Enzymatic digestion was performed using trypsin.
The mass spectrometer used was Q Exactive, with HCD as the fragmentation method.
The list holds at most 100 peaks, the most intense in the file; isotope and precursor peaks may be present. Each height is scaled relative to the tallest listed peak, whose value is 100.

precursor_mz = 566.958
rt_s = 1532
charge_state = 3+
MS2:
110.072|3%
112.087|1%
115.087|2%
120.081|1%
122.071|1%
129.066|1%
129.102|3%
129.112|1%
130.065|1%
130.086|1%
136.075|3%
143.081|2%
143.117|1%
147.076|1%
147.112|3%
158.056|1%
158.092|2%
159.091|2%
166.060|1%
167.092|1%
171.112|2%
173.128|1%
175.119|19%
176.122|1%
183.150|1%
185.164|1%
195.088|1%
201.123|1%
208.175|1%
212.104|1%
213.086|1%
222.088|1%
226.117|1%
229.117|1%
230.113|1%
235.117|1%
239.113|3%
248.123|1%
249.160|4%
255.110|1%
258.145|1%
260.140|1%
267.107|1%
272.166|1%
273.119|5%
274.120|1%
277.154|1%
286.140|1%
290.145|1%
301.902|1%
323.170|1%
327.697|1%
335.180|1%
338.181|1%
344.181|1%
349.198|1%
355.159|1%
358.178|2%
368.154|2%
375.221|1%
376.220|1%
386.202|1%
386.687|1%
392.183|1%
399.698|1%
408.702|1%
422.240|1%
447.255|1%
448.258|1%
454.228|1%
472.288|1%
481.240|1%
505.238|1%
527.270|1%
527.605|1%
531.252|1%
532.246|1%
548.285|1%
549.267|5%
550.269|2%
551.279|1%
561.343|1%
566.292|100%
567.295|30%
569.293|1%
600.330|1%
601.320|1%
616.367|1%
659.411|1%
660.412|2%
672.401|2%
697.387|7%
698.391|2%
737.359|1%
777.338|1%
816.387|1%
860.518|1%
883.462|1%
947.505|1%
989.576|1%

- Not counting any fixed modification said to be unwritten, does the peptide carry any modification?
  The answer is no.

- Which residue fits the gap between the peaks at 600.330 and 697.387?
  The residue matching the gap of 97.057 is proline (P), residue mass 97.053.

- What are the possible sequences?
  * THEIPHTWPPQVEK	99%

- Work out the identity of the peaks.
  * 697.387 = y6
* 239.113 = b2
* 110.072 = imm(H)
* 129.102 = y1-H2O
* 147.112 = y1
* 358.178 = b6++
* 698.391 = y6 iso1
* 368.154 = b3
* 159.091 = imm(W)
* 130.086 = y1-NH3
* 600.330 = y5
* 323.170 = PPQ internal
* 399.698 = b7-H2O++
* 481.240 = b4
* 258.145 = y2-H2O
* 408.702 = b7++
* 422.240 = PPQV internal
* 349.198 = y6++
* 883.462 = y7
* 551.279 = PPQVE internal
* 375.221 = y3
* 816.387 = b7
* 454.228 = PQVE internal

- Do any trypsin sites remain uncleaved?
  Missed sites: 0.

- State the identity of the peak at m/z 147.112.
  Identity of m/z 147.112: y1 - the last residue (K), charge 1+.

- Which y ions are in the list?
  y1, y3, y5, y6 and y7.

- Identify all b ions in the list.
  b2, b3, b4, b6 and b7.